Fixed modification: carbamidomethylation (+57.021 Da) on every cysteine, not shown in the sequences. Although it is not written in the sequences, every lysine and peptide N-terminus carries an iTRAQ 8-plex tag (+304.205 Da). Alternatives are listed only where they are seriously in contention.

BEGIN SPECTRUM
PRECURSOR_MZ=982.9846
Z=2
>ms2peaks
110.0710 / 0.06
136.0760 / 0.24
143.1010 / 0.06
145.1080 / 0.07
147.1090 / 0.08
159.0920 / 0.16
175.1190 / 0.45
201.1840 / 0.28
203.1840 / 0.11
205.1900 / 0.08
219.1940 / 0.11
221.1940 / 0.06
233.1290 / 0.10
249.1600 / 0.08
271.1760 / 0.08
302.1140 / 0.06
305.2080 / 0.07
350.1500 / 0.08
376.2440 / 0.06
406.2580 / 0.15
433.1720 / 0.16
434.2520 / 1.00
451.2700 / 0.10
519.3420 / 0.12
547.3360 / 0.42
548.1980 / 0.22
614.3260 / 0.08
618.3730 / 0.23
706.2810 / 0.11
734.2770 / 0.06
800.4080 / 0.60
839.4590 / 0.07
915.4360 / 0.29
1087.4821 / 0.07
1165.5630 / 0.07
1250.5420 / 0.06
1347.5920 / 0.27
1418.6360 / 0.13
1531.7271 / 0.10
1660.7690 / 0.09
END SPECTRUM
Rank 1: ELAPYGDDWYYIR [secure]
Modified residues: only the fixed ones
Monoisotopic mass: 1963.9623 Da
Explained intensity: 78%
Bonds covered: 10 of 12
Source protein: 40S ribosomal protein S19 (PTTT1_LOCUS40327, A0A8J9X714)
Location: 48-60
Organism: Phaeodactylum tricornutum
Measured neutral mass: 1963.955 Da
Peak annotations: {"b1": 434.2520, "y5": 800.4080, "y1": 175.1190, "b2": 547.3360, "y6": 915.4360, "y10": 1347.5920, "Imm-Y": 136.0760, "b3": 618.3730, "int PYGDD": 548.1980, "int PYGD": 433.1720, "Imm-W": 159.0920, "a1": 406.2580, "y11": 1418.6360, "a2": 519.3420, "y12": 1531.7271, "y3": 451.2700, "y4": 614.3260, "y2-NH3": 271.1760, "int WY": 350.1500, "b8": 1165.5630, "y8": 1087.4821, "int DW": 302.1140, "int PYGDDW": 734.2770, "y9": 1250.5420}

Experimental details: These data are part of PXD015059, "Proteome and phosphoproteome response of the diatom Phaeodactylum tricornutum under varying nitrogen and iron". Derived from Phaeodactylum tricornutum. Sample conditions: material: cells. Digestion of the proteins employed trypsin. Measurements were performed with LTQ Orbitrap Velos as the instrument.